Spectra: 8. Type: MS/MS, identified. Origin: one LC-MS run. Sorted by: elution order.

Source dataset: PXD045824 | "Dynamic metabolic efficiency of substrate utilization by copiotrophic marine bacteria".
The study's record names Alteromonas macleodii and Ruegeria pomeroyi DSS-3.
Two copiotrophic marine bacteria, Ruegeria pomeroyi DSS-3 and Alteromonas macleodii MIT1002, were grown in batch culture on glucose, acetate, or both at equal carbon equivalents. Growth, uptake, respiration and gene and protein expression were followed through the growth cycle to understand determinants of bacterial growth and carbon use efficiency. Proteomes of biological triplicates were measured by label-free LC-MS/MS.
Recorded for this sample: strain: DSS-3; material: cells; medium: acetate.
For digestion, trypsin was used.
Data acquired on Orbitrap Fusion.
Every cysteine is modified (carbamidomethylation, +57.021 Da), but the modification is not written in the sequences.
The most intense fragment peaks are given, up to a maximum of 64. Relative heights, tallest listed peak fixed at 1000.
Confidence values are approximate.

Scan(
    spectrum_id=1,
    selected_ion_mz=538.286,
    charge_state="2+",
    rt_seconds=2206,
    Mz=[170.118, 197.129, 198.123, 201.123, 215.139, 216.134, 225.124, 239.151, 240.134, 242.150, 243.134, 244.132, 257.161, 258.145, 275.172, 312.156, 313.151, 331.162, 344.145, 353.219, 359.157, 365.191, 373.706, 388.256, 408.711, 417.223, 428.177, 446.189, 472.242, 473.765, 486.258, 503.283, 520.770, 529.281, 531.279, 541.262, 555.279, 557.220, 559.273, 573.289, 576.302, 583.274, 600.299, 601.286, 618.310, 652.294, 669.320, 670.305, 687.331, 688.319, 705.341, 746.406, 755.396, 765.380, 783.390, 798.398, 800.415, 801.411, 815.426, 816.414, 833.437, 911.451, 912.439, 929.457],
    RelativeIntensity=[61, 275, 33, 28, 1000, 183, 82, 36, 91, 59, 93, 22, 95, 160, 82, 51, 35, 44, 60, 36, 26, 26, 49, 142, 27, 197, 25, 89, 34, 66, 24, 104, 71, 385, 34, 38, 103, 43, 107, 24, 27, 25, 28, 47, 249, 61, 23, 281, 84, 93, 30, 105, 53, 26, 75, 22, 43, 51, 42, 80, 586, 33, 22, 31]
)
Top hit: EISKDDLQK
Confidence: firm
Annotation: 198.123 SK-H2O internal, 201.123 IS internal, 215.139 a2, 216.134 SK internal, 225.124 b2-H2O, 242.150 LQ internal, 243.134 b2, 244.132 KD internal, 257.161 y2-H2O, 258.145 y2-NH3, 275.172 y2, 312.156 b3-H2O, 313.151 SKD-H2O internal, 331.162 SKD internal, 344.145 DDL internal, 359.157 KDD internal, 365.191 y6-NH3++, 373.706 y6++, 388.256 y3, 408.711 y7-NH3++, 417.223 y7++, 446.189 SKDD internal, 472.242 KDDL internal, 473.765 y8++, 486.258 y4-NH3, 503.283 y4, 529.281 precursor-H2O++, 555.279 b5-H2O, 573.289 b5, 600.299 y5-H2O, 601.286 y5-NH3, 618.310 y5, 670.305 b6-H2O, 688.319 b6, 746.406 y6, 783.390 b7-H2O, 815.426 y7-H2O, 816.414 y7-NH3, 833.437 y7, 911.451 b8-H2O, 912.439 b8-NH3, 929.457 b8

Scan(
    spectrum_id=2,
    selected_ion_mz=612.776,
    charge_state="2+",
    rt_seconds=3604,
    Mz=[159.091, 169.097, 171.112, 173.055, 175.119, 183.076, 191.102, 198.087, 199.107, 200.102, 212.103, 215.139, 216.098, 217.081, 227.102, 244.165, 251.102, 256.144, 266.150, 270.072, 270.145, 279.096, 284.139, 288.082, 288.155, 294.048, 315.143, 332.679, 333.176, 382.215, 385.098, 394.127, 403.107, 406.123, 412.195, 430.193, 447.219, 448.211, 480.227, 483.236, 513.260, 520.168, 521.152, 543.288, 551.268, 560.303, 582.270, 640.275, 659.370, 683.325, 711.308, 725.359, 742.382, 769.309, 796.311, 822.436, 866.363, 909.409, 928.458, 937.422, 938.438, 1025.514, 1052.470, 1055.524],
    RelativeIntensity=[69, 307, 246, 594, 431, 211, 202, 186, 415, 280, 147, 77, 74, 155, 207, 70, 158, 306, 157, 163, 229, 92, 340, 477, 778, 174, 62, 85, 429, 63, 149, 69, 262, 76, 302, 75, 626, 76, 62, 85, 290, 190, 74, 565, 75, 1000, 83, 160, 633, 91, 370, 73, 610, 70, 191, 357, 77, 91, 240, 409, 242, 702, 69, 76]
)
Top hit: DGDDYVLNGEK
Confidence: good
Annotation: 173.055 b2, 270.072 b3-H2O, 288.082 b3, 333.176 y3, 385.098 b4-H2O, 394.127 DDY internal, 403.107 b4, 430.193 y4-NH3, 447.219 y4, 560.303 y5, 659.370 y6, 822.436 y7

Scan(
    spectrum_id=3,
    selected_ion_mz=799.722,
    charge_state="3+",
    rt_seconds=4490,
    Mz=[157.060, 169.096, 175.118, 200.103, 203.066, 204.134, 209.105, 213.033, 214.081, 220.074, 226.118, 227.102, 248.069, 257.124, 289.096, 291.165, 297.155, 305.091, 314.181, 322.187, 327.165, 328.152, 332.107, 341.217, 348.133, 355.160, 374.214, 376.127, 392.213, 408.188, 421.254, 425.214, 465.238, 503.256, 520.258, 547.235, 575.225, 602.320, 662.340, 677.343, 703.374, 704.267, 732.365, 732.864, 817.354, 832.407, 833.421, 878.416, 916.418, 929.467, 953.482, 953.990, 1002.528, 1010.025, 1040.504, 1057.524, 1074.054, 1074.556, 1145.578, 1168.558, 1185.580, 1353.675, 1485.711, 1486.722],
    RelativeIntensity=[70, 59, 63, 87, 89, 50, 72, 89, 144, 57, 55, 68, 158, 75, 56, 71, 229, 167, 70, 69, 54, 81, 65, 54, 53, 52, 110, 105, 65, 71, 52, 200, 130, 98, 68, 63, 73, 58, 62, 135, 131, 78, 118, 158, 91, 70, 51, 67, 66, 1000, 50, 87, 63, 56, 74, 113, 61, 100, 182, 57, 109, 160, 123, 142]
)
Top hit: SDESGVELVQPAQQPETVEAQR
Confidence: firm
Annotation: 169.096 PA internal, 175.118 y1, 200.103 AQ internal, 203.066 b2, 226.118 QP internal, 227.102 PE internal, 257.124 QQ internal, 297.155 QPA internal, 328.152 PET internal, 332.107 b3, 341.217 LVQ internal, 355.160 QPE internal, 374.214 y3, 425.214 QPAQ internal, 465.238 y8++, 503.256 y4, 520.258 y9-H2O++, 547.235 a6, 575.225 b6, 602.320 y5, 677.343 y12++, 703.374 y6, 704.267 b7, 732.365 y13-H2O++, 732.864 y13-NH3++, 817.354 b8, 832.407 y7, 916.418 b9, 929.467 y8, 1040.504 y9-NH3, 1057.524 y9, 1168.558 y10-NH3, 1185.580 y10, 1353.675 y12
Apparently also in the isolation window: SCGALVIAHPQDPGLSEGAAATSGK (3+), giving 204.134 y2, 248.069 b2, 291.165 y3, 305.091 b3, 376.127 b4, 392.213 y4, 662.340 y8, 878.416 y10, 1145.578 y13, 1485.711 y16

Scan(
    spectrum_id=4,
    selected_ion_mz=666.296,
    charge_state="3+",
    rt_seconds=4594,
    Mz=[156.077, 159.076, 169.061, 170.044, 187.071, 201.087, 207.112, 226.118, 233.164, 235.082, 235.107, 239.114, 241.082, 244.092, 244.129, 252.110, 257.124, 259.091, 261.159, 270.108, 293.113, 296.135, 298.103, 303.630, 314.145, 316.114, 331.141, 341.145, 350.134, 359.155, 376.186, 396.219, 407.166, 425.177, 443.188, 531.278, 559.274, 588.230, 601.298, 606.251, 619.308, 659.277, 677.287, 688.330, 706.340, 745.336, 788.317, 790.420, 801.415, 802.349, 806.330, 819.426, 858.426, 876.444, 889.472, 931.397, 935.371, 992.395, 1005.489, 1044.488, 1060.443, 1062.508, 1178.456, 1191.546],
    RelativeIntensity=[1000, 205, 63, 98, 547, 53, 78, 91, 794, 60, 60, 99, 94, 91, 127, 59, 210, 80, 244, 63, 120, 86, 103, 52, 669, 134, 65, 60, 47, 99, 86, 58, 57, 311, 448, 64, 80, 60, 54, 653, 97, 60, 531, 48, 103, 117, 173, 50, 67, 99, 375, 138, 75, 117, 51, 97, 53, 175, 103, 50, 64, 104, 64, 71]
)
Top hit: FLDKDSLGEGEEAYEGTH
Confidence: firm
Annotation: 156.077 y1, 159.076 GT internal, 169.061 GE-H2O internal, 187.071 GE internal, 201.087 EA internal, 207.112 AY-CO internal, 233.164 a2, 235.107 AY internal, 239.114 y2-H2O, 241.082 EE-H2O internal, 244.092 GEG internal, 244.129 b4-NH3++, 257.124 y2, 259.091 EE internal, 261.159 b2, 293.113 YE internal, 296.135 y3-H2O, 298.103 EGE-H2O internal, 303.630 y5++, 314.145 y3, 316.114 EGE internal, 350.134 YEG internal, 359.155 DKD internal, 376.186 b3, 425.177 y4-H2O, 443.188 y4, 601.298 b5-H2O, 606.251 y5, 619.308 b5, 659.277 y6-H2O, 677.287 y6, 688.330 b6-H2O, 706.340 b6, 788.317 y7-H2O, 801.415 b7-H2O, 802.349 y15-H2O++, 806.330 y7, 819.426 b7, 858.426 b8-H2O, 876.444 b8, 935.371 y8, 992.395 y9, 1005.489 b9, 1044.488 b10-H2O, 1062.508 b10, 1178.456 y11, 1191.546 b11

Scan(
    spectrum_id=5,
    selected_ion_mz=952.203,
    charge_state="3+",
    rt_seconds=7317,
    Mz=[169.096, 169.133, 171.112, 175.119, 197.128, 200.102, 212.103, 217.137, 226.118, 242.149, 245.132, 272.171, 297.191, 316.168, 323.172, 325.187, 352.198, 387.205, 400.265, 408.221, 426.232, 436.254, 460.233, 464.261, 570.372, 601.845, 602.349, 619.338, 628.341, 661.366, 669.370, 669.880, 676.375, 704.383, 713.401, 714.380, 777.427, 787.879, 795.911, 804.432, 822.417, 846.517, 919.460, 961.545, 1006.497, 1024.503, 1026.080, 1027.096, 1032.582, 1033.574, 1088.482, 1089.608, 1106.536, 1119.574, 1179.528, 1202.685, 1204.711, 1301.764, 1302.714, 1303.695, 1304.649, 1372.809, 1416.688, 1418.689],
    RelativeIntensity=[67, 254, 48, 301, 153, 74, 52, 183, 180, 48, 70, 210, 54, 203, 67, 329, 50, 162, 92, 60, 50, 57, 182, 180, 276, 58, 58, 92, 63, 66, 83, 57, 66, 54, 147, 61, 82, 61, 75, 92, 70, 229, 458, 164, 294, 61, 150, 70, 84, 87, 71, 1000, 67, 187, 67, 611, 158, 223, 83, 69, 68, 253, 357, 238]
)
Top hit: GAPVQTIHPGPAIGSVAVLGADYLGLKPR
Confidence: firm
Annotation: 169.096 AP internal, 169.133 PV-CO internal, 171.112 IG internal, 175.119 y1, 197.128 PV internal, 226.118 b3, 242.149 AIG internal, 272.171 y2, 297.191 a4, 323.172 PGPA internal, 325.187 b4, 352.198 TIH internal, 400.265 y3, 426.232 PVQT internal, 436.254 PGPAI internal, 570.372 y5, 601.845 y11++, 602.349 y11++ M+1, 676.375 PVQTIH internal, 777.427 b17++, 804.432 b8, 846.517 y7, 961.545 y8, 1026.080 y21++, 1032.582 y9, 1089.608 y10, 1202.685 y11, 1301.764 y12, 1372.809 y13
Apparently also in the isolation window: DARPDEGFAQIDGDTFLSPGSVDAAFR (3+), giving 464.261 y4, 919.460 y9, 1006.497 y10, 1119.574 y11

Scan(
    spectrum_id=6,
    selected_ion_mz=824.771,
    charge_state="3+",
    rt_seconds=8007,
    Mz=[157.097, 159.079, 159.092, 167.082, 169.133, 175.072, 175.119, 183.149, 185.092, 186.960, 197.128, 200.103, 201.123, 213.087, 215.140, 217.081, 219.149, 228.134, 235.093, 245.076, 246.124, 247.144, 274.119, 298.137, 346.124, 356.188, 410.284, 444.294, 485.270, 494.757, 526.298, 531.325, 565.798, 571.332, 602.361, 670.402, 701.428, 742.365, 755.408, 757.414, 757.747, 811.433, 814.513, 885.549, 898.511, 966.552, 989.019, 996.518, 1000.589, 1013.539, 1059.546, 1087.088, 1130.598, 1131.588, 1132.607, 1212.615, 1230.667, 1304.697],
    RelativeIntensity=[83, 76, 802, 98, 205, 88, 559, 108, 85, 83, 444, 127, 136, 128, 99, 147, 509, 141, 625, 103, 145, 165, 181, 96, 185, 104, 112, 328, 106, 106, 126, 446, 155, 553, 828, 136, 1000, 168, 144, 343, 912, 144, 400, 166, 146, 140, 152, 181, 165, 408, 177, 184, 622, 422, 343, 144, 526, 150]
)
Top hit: DSPPVFNNILAYKDEVVPWIR
Confidence: good
Annotation: 159.092 imm(W), 175.072 a2, 175.119 y1, 571.332 y4, 670.402 y5, 757.414 y19+++, 757.747 y19+++ M+1, 898.511 y7, 996.518 y8-NH3, 1013.539 y8, 1087.088 y18++, 1304.697 y10

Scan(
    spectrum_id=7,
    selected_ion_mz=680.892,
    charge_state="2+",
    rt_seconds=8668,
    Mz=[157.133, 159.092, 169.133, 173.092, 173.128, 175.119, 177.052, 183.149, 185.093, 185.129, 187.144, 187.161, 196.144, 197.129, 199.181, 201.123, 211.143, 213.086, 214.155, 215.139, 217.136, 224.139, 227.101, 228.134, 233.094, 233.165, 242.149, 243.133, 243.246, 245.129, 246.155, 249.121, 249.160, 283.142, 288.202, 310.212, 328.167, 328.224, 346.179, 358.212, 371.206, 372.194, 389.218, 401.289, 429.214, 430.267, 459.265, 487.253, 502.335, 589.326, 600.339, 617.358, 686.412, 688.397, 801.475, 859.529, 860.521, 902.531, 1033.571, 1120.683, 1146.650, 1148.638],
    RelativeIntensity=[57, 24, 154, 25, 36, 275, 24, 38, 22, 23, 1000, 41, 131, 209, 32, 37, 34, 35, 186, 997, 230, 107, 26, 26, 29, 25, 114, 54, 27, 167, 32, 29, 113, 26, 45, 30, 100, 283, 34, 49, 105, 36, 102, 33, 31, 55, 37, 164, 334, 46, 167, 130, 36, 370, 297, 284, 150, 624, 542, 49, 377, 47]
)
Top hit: TLLMTIADTILR
Confidence: good
Annotation: 157.133 IA-CO internal, 175.119 y1, 185.129 IA internal, 187.144 a2, 197.129 b2-H2O, 215.139 b2, 217.136 LM-CO internal, 233.094 MT internal, 245.129 LM internal, 288.202 y2, 310.212 b3-H2O, 328.167 LMT-H2O internal, 328.224 b3, 346.179 LMT internal, 401.289 y3, 459.265 b4, 502.335 y4, 600.339 y5-NH3, 617.358 y5, 688.397 y6, 801.475 y7, 902.531 y8, 1033.571 y9, 1146.650 y10

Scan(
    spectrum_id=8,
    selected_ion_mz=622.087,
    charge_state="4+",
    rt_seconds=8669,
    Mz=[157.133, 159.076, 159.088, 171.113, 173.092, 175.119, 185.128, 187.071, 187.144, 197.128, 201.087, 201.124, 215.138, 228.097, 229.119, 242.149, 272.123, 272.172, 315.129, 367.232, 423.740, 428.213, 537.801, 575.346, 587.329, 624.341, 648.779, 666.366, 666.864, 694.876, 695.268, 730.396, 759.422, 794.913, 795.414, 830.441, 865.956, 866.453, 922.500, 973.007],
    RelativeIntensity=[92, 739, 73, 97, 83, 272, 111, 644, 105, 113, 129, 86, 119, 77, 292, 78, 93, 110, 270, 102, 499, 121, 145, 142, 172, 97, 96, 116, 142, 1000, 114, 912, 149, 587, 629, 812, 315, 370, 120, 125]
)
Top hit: DAAGLLTLAAEAGSAVIDRDSLISR
Confidence: firm
Annotation: 157.133 LA-CO internal, 159.076 a2, 171.113 GL internal, 173.092 AE-CO internal, 175.119 y1, 185.128 LA internal, 187.071 b2, 187.144 LT-CO internal, 197.128 LT-H2O internal, 201.087 AE internal, 201.124 SL internal, 215.138 LT internal, 229.119 ID internal, 242.149 AGL internal, 272.123 AAE internal, 315.129 b4, 423.740 y7++, 428.213 b5, 537.801 y9++, 575.346 y5, 587.329 y10++, 624.341 b7-H2O, 666.366 y12++, 666.864 y12++ M+1, 694.876 y13++, 730.396 y14++, 794.913 y15++, 795.414 y15++ M+1, 830.441 y16++, 865.956 y17++, 866.453 y17++ M+1, 922.500 y18++, 973.007 y19++